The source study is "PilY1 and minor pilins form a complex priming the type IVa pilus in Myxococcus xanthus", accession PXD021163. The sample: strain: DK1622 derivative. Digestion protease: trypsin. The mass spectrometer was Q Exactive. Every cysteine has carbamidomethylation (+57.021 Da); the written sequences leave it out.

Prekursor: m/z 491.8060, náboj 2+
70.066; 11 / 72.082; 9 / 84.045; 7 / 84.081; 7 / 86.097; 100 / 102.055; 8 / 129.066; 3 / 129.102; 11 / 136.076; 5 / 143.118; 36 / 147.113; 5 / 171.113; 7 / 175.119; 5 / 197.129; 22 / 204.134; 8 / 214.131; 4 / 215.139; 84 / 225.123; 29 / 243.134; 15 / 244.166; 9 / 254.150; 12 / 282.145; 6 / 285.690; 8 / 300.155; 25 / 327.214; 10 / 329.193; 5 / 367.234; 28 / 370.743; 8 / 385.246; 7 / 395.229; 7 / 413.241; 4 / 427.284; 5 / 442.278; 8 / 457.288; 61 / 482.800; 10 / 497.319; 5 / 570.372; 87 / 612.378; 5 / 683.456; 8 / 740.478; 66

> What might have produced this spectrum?
ELGIIGRPK
Estimated probability: 99%

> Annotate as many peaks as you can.
70.07: imm. P, 84.05: imm. E-H2O, 84.08: imm. K-NH3, 86.10: imm. L/I, 102.06: a1, 129.10: y1-H2O, 143.12: int LG-CO, 147.11: y1, 171.11: int LG, 214.13: int GR, 215.14: a2, 225.12: b2-H2O, 243.13: b2, 244.17: y2, 282.15: b3-H2O, 285.69: y5++, 300.16: b3, 327.21: int IGR, 370.74: y7++, 385.25: a4, 395.23: b4-H2O, 413.24: b4, 427.28: y8++, 457.29: y4, 482.80: precursor-H2O++, 570.37: y5, 683.46: y6, 740.48: y7

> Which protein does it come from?
Terpene synthase (MXAN_6247, Q1CYZ7), residues 40 to 48.

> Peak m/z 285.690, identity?
The peak at m/z 285.690 comes from y5++, that is, the last 5 residues (IGRPK), charge 2+.